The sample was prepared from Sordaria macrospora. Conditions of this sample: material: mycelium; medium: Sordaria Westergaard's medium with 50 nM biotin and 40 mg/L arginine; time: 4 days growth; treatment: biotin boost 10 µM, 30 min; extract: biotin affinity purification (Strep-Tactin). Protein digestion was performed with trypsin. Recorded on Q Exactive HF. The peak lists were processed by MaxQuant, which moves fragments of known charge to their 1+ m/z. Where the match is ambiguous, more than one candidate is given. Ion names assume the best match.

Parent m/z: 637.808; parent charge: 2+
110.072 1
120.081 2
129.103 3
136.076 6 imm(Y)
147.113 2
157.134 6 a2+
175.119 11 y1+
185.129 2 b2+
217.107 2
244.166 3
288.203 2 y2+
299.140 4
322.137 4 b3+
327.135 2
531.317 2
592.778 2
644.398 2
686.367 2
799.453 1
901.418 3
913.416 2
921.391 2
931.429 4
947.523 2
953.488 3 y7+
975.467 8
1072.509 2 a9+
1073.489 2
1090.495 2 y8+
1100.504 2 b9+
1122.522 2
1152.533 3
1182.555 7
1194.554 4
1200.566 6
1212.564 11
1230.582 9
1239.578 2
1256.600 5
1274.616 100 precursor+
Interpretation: ALDTYWSQLR with a sodium ion in place of a proton (+21.982 Da) (unlocalised)
ID confidence: low, 40%
Could also be: another sequence or form (low, 60%)